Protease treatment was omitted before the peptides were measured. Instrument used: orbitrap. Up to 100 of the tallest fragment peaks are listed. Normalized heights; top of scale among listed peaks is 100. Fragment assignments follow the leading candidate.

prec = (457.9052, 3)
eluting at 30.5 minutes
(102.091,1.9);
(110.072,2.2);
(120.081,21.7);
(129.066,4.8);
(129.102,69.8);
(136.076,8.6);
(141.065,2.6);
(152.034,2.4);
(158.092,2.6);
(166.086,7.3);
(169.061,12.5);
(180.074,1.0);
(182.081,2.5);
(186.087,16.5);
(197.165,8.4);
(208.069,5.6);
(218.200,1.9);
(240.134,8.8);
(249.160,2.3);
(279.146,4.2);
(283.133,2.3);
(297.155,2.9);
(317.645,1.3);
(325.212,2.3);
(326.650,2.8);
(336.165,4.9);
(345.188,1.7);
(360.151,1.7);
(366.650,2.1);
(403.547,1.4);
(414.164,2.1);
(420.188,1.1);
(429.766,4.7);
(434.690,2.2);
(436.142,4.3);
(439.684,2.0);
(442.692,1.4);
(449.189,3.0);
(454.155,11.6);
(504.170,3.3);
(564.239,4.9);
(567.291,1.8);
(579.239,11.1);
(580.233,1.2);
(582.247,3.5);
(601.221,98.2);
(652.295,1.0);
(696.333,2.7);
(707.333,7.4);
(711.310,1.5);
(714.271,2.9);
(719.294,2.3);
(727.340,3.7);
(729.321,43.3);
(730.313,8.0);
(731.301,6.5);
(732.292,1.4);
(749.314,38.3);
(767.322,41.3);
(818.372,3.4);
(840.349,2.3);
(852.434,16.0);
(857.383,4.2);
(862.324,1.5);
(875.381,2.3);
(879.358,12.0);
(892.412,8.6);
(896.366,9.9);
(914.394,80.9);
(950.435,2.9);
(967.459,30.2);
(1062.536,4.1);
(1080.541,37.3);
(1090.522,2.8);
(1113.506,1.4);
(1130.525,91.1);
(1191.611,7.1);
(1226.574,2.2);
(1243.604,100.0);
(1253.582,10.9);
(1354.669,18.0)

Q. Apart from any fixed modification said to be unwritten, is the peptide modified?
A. No reportable modification.

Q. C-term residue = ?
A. Tyrosine (Y)

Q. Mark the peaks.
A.
182.081: y1+ +Y
567.291: y4+ +QTR
696.333: y5+ +E
852.434: y6+ +R
967.459: y7+ +D
1130.525: y8+ +Y
1243.604: y9+ +I
950.435: y7-NH3+
1113.506: y8-NH3+
1226.574: y9-NH3+
564.239: YDRE internal
136.076: imm. Y

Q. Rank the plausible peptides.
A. KIYDREQTRY (confidence 0.99)

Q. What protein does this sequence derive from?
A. Ras GTPase-activating-like protein IQGAP1 (IQGAP1, P46940), residues 94 to 103.

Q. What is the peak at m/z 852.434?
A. m/z 852.434 is assigned as y6+, that is, the last 6 residues (REQTRY), charge 1+.

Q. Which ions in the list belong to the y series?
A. y1, y4, y5, y6, y7, y8 and y9.

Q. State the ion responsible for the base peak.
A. m/z 1243.604, ion y9+, the last 9 residues (IYDREQTRY), charge 1+.